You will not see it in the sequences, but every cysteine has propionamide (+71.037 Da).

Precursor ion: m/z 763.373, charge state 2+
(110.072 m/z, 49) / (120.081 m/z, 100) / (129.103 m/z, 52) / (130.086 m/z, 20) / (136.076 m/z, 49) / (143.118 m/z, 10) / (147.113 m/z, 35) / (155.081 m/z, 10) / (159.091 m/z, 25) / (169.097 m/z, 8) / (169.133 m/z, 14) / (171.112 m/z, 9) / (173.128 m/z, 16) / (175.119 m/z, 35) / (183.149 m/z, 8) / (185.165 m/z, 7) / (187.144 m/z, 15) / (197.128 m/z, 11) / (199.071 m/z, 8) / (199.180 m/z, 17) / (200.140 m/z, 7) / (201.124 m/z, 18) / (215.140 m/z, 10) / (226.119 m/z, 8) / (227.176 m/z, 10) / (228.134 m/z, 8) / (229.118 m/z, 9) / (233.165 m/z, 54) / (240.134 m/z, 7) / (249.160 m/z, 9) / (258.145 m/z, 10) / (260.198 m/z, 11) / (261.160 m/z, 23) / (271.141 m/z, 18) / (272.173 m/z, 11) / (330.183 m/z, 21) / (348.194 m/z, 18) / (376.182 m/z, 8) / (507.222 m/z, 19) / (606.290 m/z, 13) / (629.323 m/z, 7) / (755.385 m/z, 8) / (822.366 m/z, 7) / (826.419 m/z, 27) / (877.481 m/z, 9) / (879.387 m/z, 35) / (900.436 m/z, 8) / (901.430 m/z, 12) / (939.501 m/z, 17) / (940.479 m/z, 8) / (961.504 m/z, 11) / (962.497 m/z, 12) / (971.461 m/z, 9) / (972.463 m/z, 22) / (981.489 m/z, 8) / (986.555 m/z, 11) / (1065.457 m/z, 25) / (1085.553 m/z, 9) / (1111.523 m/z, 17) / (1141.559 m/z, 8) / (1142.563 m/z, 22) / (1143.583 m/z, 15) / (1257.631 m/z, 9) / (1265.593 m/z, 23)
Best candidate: FISLWGSEVMNDK
Assignment confidence: confident
Elemental formula: C69H104N16O21S
Calculated monoisotopic mass: 1524.7283 Da
Cleavages seen: 9 of 12
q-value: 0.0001
Source protein: Protein FAM193A (FAM193A, P78312)
Protein's organism: Homo sapiens
Order taken from the database: F1-I2, S7-E8, N11-D12
Labelled peaks:
(110.072 m/z, 49) <n/a> / (120.081 m/z, 100) <Imm-F> / (129.103 m/z, 52) <y1-H2O> / (130.086 m/z, 20) <y1-NH3> / (136.076 m/z, 49) <n/a> / (143.118 m/z, 10) <n/a> / (147.113 m/z, 35) <y1> / (155.081 m/z, 10) <n/a> / (159.091 m/z, 25) <Imm-W> / (169.097 m/z, 8) <n/a> / (169.133 m/z, 14) <n/a> / (171.112 m/z, 9) <n/a> / (173.128 m/z, 16) <n/a> / (175.119 m/z, 35) <n/a> / (183.149 m/z, 8) <n/a> / (185.165 m/z, 7) <n/a> / (187.144 m/z, 15) <n/a> / (197.128 m/z, 11) <n/a> / (199.071 m/z, 8) <n/a> / (199.180 m/z, 17) <n/a> / (200.140 m/z, 7) <n/a> / (201.124 m/z, 18) <n/a> / (215.140 m/z, 10) <n/a> / (226.119 m/z, 8) <n/a> / (227.176 m/z, 10) <n/a> / (228.134 m/z, 8) <n/a> / (229.118 m/z, 9) <n/a> / (233.165 m/z, 54) <a2> / (240.134 m/z, 7) <n/a> / (249.160 m/z, 9) <n/a> / (258.145 m/z, 10) <n/a> / (260.198 m/z, 11) <n/a> / (261.160 m/z, 23) <b2> / (271.141 m/z, 18) <n/a> / (272.173 m/z, 11) <n/a> / (330.183 m/z, 21) <b3-H2O> / (348.194 m/z, 18) <b3> / (376.182 m/z, 8) <y3> / (507.222 m/z, 19) <y4> / (606.290 m/z, 13) <y5> / (629.323 m/z, 7) <n/a> / (755.385 m/z, 8) <n/a> / (822.366 m/z, 7) <y7> / (826.419 m/z, 27) <n/a> / (877.481 m/z, 9) <n/a> / (879.387 m/z, 35) <y8> / (900.436 m/z, 8) <n/a> / (901.430 m/z, 12) <n/a> / (939.501 m/z, 17) <n/a> / (940.479 m/z, 8) <n/a> / (961.504 m/z, 11) <n/a> / (962.497 m/z, 12) <n/a> / (971.461 m/z, 9) <n/a> / (972.463 m/z, 22) <n/a> / (981.489 m/z, 8) <n/a> / (986.555 m/z, 11) <n/a> / (1065.457 m/z, 25) <y9> / (1085.553 m/z, 9) <n/a> / (1111.523 m/z, 17) <n/a> / (1141.559 m/z, 8) <n/a> / (1142.563 m/z, 22) <n/a> / (1143.583 m/z, 15) <n/a> / (1257.631 m/z, 9) <n/a> / (1265.593 m/z, 23) <y11>

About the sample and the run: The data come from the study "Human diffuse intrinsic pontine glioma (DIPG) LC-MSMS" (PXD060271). Organism: Homo sapiens. Cleaved with trypsin. Acquisition: HCD on Q Exactive HF.